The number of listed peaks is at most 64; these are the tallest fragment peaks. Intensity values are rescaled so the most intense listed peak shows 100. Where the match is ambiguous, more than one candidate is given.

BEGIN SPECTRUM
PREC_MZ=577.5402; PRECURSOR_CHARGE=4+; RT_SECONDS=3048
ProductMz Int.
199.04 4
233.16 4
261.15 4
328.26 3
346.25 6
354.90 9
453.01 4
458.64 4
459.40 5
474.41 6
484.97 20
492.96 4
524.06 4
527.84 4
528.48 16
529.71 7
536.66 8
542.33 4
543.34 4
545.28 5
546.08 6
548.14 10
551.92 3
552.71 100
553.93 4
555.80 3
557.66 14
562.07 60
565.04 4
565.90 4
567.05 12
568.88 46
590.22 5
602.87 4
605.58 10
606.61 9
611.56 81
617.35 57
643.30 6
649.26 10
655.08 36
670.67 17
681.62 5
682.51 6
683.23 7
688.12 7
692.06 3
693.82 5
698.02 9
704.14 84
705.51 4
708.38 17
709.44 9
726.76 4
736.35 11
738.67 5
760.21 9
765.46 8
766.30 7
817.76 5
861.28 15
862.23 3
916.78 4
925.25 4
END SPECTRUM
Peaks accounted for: b2 199.04 | b3-H2O 328.26 | b3 346.25 | y6^2 354.90 | b4 459.40 | y4 474.41 | y8^2 484.97 | y5 611.56 | y16^3 617.35 | y17^3 655.08 | b12^2 670.67 | y18^3 704.14 | y6 708.38 | y6 iso1 709.44 | y19^3 736.35 | y15^2 861.28
Candidate: TPFLQSGTTYKDLM[Oxidation]PHDLAR (prob. 99%)
Modifications: oxidation on M14; Elemental formula: C102H159N27O32S; Calculated mass: 2306.1365 Da; Precursor mass error: -2.1 ppm; Matched intensity: 44%; Backbone bonds with an ion: 9 of 19; Order not shown by the fragments: S6-D12, L13-M14, D17-R20

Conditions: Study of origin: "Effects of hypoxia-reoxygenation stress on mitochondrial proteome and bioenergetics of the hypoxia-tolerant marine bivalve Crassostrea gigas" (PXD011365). The sample derives from Magallana gigas. The sample: material: gill mitochondria. Digest: trypsin. Spectra were acquired by CID fragmentation. Expect fragment mass errors of up to 0.5 m/z.